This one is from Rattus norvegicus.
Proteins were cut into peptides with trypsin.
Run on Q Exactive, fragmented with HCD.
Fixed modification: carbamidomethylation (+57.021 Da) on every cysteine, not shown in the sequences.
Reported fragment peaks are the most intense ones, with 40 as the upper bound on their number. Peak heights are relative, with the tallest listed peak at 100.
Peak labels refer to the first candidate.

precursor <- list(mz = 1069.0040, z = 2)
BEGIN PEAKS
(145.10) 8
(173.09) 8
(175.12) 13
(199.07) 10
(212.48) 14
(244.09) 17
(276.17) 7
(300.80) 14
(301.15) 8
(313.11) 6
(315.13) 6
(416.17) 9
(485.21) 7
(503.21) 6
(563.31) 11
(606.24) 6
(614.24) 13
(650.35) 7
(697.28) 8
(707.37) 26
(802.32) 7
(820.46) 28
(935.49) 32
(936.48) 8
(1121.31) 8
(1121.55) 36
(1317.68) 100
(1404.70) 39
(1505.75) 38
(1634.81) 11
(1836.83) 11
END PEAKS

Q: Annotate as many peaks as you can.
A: 175.12 y1; 276.17 y2; 563.31 y5; 650.35 y6; 707.37 y7; 820.46 y8; 935.49 y9; 1121.55 y10; 1317.68 y12; 1404.70 y13; 1505.75 y14; 1634.81 y15; 1836.83 y17; 173.09 b2; 301.15 b3; 416.17 b4; 503.21 b5; 485.21 b5-H2O; 614.24 b6-H2O; 802.32 b8-H2O; 145.10 a2; 244.09 int QD; 315.13 int AQD

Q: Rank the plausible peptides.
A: TAQDSETSPVWDLGSSSLTR
Confidence: 0.99

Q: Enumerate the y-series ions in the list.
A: y1, y2, y5, y6, y7, y8, y9, y10, y12, y13, y14, y15 and y17.